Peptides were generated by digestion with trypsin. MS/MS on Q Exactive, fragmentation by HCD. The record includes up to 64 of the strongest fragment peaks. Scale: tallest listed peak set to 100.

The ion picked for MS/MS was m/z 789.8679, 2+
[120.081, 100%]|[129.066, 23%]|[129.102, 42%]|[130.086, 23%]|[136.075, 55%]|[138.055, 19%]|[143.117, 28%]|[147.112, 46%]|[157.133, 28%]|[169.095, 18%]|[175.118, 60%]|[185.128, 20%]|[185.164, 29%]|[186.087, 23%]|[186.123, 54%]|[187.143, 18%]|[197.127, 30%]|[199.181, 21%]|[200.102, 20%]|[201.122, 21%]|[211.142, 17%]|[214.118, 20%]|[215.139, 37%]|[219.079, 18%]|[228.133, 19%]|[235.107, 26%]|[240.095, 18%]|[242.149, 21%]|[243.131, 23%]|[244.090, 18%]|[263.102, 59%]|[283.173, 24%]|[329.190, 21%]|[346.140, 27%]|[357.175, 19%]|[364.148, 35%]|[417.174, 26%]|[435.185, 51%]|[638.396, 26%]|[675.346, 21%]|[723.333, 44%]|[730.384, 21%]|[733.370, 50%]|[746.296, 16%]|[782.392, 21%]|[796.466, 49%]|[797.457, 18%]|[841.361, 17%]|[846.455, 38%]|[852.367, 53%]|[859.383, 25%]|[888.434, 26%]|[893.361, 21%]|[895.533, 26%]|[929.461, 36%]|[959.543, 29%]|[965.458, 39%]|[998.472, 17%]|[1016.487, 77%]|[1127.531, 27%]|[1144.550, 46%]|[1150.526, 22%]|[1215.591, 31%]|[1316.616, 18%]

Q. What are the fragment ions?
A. 147.112 y1; 782.392 y6; 929.461 y7; 1016.487 y8; 1144.550 y9; 1215.591 y10; 1316.616 y11; 263.102 b2; 364.148 b3; 435.185 b4; 129.102 y1-H2O; 130.086 y1-NH3; 998.472 y8-H2O; 1127.531 y9-NH3; 346.140 b3-H2O; 417.174 b4-H2O; 235.107 a2; 120.081 F immonium; 136.075 Y immonium

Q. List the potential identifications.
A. FDTAQSFETYLEK (prob. 0.99)